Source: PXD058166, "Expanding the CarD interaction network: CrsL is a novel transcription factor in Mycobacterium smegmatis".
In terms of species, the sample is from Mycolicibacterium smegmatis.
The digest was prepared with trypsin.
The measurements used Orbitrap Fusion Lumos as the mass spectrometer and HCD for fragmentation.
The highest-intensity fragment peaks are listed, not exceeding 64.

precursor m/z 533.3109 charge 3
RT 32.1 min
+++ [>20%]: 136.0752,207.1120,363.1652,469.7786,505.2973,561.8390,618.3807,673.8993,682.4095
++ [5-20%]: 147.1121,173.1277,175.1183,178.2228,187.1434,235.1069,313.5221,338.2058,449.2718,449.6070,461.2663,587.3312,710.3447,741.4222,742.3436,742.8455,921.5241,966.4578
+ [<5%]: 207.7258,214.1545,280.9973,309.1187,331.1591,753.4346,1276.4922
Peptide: AYQLLAPASRPAAIR, probability 90%
Modifications: none; Chemical formula: C72H120N22O19; Monoisotopic mass: 1596.9100 Da; Share of listed intensity explained: 76%; Protein: DNA replication and repair protein RecF (recF, A0QND8); Location: 215-229; Protein's organism: Mycolicibacterium smegmatis; Neutral mass: 1596.911 Da
Peak annotations:
y1: 175.1183
y9²⁺: 469.7786
y10²⁺: 505.2973
y11²⁺: 561.8390
y12²⁺: 618.3807
y13²⁺: 682.4095
b2: 235.1069
b3: 363.1652
y7-NH3: 753.4346
y9-NH3: 921.5241
y9-NH3²⁺: 461.2663
y13-NH3²⁺: 673.8993
a2: 207.1120
immonium Y: 136.0752